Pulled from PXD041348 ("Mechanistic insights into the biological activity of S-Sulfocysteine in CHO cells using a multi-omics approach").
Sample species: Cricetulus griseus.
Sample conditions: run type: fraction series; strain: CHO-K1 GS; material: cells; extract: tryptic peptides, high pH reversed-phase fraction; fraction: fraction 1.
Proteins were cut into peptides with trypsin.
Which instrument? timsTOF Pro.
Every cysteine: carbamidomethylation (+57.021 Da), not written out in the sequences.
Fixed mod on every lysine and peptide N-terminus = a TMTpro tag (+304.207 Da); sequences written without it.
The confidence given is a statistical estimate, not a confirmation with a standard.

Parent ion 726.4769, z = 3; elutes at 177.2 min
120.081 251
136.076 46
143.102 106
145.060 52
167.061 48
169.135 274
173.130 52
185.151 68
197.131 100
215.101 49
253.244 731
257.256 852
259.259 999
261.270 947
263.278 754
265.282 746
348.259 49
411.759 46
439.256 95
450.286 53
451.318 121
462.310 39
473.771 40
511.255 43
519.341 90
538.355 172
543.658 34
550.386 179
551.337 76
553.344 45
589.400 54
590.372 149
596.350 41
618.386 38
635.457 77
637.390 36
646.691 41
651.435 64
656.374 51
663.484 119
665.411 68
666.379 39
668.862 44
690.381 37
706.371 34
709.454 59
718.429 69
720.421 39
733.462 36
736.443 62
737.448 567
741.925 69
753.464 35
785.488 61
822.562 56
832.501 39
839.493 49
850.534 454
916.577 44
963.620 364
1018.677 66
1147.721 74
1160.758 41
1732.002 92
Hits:
1. TLAFLIPVIELIVK 0.99
PTMs: only the fixed ones | Error: -0.3 ppm | Share of listed intensity explained: 23% | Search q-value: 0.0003 | Source protein: ATP-dependent RNA helicase (Ddx18, A0A9J7JSD0) | Location: 217-230 | Observed mass: 2176.409 Da | Stretches of unproven order: T1-L2, P7-V8, I9-I12
Peak identities: immonium F at 120.08, internal PVIE at 439.26, y1+ at 451.32, b2+ at 519.34, y2+ at 550.39, b3+ at 590.37, a4+ at 709.45, b4+ at 737.45, b5+ at 850.53, b6+ at 963.62, y6+ at 1018.68